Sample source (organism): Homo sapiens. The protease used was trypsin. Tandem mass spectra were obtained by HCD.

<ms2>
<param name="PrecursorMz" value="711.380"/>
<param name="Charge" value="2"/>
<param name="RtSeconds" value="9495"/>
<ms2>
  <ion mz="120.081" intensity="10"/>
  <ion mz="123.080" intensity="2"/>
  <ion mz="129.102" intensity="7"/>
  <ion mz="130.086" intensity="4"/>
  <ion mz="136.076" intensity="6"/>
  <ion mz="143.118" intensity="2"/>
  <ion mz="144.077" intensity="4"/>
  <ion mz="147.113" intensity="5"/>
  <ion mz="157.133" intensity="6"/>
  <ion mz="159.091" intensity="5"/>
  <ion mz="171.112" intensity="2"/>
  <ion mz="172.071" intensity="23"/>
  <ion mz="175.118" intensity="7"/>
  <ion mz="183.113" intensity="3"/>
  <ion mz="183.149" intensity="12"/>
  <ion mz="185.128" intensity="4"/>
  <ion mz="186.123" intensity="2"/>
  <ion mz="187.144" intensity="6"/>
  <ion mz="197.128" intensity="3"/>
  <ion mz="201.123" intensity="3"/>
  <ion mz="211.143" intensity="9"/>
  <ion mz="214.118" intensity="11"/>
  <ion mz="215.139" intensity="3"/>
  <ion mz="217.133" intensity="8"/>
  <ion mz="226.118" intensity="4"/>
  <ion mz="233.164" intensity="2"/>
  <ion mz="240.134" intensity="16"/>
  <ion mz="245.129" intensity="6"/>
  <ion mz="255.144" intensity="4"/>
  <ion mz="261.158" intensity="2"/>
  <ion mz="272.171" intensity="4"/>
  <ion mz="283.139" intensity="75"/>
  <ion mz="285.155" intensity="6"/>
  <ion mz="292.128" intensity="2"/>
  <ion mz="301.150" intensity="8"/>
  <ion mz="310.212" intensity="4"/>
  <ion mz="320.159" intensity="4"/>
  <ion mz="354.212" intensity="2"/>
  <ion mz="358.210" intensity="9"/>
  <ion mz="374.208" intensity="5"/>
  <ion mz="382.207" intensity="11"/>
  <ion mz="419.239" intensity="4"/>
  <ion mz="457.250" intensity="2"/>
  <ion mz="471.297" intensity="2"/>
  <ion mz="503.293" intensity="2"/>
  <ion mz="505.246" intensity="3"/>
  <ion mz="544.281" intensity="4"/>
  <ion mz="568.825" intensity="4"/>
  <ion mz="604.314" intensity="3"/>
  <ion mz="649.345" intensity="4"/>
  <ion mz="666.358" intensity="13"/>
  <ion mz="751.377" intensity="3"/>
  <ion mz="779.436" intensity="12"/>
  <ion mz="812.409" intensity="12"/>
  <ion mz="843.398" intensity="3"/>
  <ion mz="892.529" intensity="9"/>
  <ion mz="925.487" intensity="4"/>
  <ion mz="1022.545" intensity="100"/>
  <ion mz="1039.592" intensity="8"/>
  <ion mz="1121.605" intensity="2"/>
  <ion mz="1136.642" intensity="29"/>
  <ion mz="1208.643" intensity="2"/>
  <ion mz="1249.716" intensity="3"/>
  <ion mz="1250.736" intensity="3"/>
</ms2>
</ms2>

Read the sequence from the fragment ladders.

At charge 2+, a precursor m/z of 711.380 gives a neutral mass of 1420.745 Da.

y series, C-terminal end first, starting from the mass of water plus a proton (19.018):
y1 175.118: +156.100 = R
y2 272.171: +97.053 = P
y3 419.239: +147.068 = F
y5 649.345: +230.106 = a mass that would fit E + T, or M + V
y6 812.409: +163.064 = Y
y7 925.487: +113.078 = L/I
y8 1022.545: +97.058 = P
y9 1121.605: +99.060 = V
y10 1208.643: +87.038 = S
Beyond the last y ion, up to the whole peptide (MH+): 213.11 = a mass that would fit G + R, or N + V

Here is the b series, read from the N-terminus and starting from a proton (1.007):
b2 214.118: +213.111 = a mass that would fit G + R, or N + V
b3 301.150: +87.032 = S

From these steps alone: <gap 213.111>SVPLY<gap 230.106>FPR. Any L could be I.

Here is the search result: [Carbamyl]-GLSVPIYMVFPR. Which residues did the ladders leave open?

The gap of 213.111 is [Carbamyl]-GL, calculated 213.111.
The gap of 230.106 is MV, calculated 230.109.
The whole peptide comes to 1420.754 Da, against 1420.745 measured.

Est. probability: 99%
Identified fragments:
- y1, 175.118
- y2, 272.171
- y3, 419.239
- y5, 649.345
- y6, 812.409
- y7, 925.487
- y8, 1022.545
- y9, 1121.605
- y10, 1208.643
- b2, 214.118
- b3, 301.150
- y2-NH3, 255.144
- b3-H2O, 283.139
- b4-H2O, 382.207
- a2, 186.123
- int(LS-H2O), 183.113
- int(PI-CO), 183.149
- int(VP), 197.128
- int(LS), 201.123
- int(PI), 211.143
- int(FP-CO), 217.133
- int(FP), 245.129
- int(VPI), 310.212
- int(PIY), 374.208
- int(PIYM), 505.246
- int(PIYMV), 604.314
- int(PIYMVF), 751.377
- immonium F, 120.081
- immonium Y, 136.076